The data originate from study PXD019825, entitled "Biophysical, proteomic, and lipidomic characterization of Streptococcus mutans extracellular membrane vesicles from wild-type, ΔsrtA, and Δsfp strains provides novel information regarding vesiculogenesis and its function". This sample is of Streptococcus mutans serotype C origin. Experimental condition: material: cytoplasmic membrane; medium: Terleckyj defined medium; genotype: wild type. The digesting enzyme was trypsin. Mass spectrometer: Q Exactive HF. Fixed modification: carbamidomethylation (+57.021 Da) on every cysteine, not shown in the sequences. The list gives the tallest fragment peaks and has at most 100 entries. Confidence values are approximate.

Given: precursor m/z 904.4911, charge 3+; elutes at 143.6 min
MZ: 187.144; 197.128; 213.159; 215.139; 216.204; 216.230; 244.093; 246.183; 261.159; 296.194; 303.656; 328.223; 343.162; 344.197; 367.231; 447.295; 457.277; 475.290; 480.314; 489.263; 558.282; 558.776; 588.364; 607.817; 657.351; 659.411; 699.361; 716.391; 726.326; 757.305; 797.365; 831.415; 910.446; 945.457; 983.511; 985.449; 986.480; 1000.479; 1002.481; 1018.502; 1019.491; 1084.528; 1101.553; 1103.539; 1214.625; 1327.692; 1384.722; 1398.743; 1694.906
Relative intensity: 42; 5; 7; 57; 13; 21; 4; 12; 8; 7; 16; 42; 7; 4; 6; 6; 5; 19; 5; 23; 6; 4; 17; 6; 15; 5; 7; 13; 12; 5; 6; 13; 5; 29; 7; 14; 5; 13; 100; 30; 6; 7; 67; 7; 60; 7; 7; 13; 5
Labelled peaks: {"y2": 246.18, "y4": 489.26, "y6": 716.39, "y7": 831.42, "y8": 945.46, "y9": 1002.48, "y10": 1101.55, "y11²⁺": 607.82, "y13": 1398.74, "b2": 215.14, "b3": 328.22, "b4": 475.29, "b5": 588.36, "b6": 659.41, "b9": 1018.50, "b11": 1214.63, "b13": 1384.72, "y6-NH3": 699.36, "y9-NH3": 985.45, "y10-NH3": 1084.53, "b2-H2O": 197.13, "b4-H2O": 457.28, "b9-H2O": 1000.48, "a2": 187.14, "a4": 447.30, "internal LV": 213.16, "internal DQ": 244.09, "internal LF": 261.16, "internal PVV": 296.19, "internal DQV": 343.16, "internal PVVA": 367.23, "internal PVVAL": 480.31}
Shortlist:
* TLLFIADDEPVVALLVGNDQVNEVK [99%]
Monoisotopic mass: 2710.4429 Da
Share of listed intensity explained: 82%
Protein: Proline--tRNA ligase (proS, Q8DSJ9)
Residues: 318-342
Protein's organism: Streptococcus mutans